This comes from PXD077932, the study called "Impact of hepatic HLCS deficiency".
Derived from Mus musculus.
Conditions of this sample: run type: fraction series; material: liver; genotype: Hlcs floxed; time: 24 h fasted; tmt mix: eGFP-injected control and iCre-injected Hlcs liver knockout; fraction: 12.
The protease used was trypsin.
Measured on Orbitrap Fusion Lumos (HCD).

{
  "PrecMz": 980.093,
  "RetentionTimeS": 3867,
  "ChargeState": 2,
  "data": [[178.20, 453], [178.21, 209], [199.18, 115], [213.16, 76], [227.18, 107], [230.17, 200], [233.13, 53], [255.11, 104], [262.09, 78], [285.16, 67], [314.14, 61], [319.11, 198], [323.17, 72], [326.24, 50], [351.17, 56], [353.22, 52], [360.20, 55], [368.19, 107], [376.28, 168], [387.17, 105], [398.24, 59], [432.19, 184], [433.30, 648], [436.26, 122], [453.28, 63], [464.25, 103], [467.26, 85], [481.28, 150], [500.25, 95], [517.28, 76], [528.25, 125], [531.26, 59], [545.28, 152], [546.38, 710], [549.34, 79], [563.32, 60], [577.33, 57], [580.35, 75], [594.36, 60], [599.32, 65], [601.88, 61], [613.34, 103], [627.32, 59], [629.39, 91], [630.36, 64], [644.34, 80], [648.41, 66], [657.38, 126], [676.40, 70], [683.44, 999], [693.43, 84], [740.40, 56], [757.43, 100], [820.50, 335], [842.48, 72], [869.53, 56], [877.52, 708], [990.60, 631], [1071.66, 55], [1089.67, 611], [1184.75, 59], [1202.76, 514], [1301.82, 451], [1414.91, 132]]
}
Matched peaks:
ion	m/z
y(1)	376.28
y(2)	433.30
y(3)	546.38
y(4)	683.44
y(5)	820.50
y(6)	877.52
y(7)	990.60
y(8)	1089.67
y(9)	1202.76
y(9) 2+	601.88
y(10)	1301.82
y(11)	1414.91
b(2)	227.18
b(4)	398.24
b(5)	545.28
b(7)	757.43
b(5)-CH4SO	481.28
b(5)-NH3	528.25
b(6)-CH4SO	594.36
b(7)-CH4SO	693.43
b(7)-NH3	740.40
b(12)-NH3 2+	630.36
a(2)	199.18
a(5)	517.28
int(IV)	213.16
int(NM(+15.99))	262.09
int(LGN)	285.16
int(GNM(+15.99))	319.11
int(IVI)	326.24
int(M(+15.99)IV)	360.20
int(LGNM(+15.99))	432.19
whole tag	230.17
Peptide call: LLGNM(+15.99)IVIVLGHHLGK(+229.16)
Conf.: 99%
Modified residues: oxidation on M5 and a TMT 6/10/11-plex tag on K16 | Formula: C87[13C]4H156N23[15N]O21S | Share of listed intensity explained: 73% | Bonds covered: 13 of 15 | Observed mass: 1958.171 Da | Order not fixed by the main ion series: G3-N4